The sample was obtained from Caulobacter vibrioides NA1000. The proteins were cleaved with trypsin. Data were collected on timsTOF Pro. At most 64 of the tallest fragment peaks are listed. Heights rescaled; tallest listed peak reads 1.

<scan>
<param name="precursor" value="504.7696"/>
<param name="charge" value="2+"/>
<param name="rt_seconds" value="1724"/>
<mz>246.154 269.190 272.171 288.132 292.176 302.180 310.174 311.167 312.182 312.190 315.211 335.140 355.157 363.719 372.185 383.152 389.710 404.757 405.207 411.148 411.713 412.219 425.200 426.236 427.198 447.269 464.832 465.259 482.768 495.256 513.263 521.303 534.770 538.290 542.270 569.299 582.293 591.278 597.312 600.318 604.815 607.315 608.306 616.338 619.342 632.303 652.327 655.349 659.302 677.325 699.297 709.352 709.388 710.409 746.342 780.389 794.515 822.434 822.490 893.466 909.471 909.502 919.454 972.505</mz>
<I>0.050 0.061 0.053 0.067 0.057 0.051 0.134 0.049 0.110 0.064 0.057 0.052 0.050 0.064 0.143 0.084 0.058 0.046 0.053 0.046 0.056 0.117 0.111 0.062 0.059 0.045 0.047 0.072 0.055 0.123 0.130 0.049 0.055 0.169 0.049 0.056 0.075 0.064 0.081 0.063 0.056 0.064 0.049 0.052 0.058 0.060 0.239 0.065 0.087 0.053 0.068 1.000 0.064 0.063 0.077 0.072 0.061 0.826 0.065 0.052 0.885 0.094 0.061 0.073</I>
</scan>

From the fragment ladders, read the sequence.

The 2+ precursor ion, m/z 504.7696, has neutral mass 1007.525 Da.

y ions read from the C-terminal end; the starting point is water plus a proton (19.018):
y2 310.174: +291.156 = a gap that fits K + Y (order open)
y3 425.200: +115.026 = D
y4 538.290: +113.090 = L/I
y5 652.327: +114.037 = N
y6 709.352: +57.025 = G
y7 822.434: +113.082 = L/I
y8 909.471: +87.037 = S
Delta (MH+ - last y): 99.06 = V

These steps get as far as VSLGNLD(291.156 Da), leaving the gaps open. Any L could be I.

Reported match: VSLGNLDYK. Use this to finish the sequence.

The gap of 291.156 is YK, calculated 291.158.
Calculated mass 1007.529 Da; observed 1007.525 Da.

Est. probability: 99%
Annotated peaks:
y6 709.352
y8 909.471
y7 822.434
y5 652.327
y4 538.290
int(SLGN) 372.185
y2 310.174
y3 425.200